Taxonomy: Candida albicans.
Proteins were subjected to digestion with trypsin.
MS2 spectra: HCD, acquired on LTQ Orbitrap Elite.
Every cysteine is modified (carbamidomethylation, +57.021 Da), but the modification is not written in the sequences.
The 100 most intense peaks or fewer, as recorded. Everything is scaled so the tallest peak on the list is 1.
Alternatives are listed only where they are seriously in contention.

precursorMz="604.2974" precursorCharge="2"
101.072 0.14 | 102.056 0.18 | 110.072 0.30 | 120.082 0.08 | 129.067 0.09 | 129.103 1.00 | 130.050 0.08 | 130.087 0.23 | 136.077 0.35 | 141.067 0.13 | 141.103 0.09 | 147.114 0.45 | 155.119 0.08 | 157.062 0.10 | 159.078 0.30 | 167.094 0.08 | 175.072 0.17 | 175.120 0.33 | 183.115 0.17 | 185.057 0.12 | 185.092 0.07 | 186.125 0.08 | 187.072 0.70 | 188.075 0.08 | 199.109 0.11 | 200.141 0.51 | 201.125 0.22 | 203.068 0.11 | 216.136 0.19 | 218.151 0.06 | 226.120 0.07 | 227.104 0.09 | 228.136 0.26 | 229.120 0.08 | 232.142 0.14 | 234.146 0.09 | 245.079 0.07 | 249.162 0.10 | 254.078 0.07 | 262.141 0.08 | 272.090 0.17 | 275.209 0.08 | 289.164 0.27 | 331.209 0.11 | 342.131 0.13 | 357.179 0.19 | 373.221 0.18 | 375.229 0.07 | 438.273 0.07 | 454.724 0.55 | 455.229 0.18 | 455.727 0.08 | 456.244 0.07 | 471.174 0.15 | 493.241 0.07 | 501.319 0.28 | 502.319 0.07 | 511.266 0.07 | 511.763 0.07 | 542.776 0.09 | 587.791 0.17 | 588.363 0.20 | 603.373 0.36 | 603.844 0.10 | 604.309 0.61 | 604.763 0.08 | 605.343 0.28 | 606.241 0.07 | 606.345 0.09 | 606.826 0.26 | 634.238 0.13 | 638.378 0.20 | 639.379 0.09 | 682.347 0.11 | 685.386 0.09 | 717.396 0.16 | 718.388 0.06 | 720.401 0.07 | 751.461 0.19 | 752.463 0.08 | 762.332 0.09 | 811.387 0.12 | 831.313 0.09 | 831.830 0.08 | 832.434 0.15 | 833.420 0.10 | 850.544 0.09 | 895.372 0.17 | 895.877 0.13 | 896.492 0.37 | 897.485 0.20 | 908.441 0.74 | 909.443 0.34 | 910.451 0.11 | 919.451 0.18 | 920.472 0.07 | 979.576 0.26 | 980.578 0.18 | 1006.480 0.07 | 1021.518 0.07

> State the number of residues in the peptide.
It contains 10 residues.

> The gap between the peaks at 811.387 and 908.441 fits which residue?
The distance between the peaks is 97.054, which fits the residue mass of proline (P), 97.053.

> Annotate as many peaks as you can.
147.114 y1 +K, 275.209 y2 +K, 438.273 y3 +Y, 682.347 y5 +DE, 811.387 y6 +E, 908.441 y7 +P, 454.724 y7^2, 1021.518 y8 +L, 511.266 y8^2, 187.072 b2 +GE, 129.103 y1-18, 130.087 y1-17, 159.078 a2, 342.131 internal PED, 471.174 internal PEDE, 634.238 internal PEDEY, 762.332 internal PEDEYK, 102.056 immonium E, 136.077 immonium Y, 188.075 b2 iso1, 455.229 y7^2 iso1, 455.727 y7^2 iso2, 511.763 y8^2 iso1, 909.443 y7 iso1, 910.451 y7 iso2

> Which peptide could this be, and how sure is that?
1) GELPEDEYKK, probability 99%

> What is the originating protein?
Heat shock protein homolog SSE1 (MSI3, Q96VB9), residues 189 to 198.

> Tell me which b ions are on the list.
b2.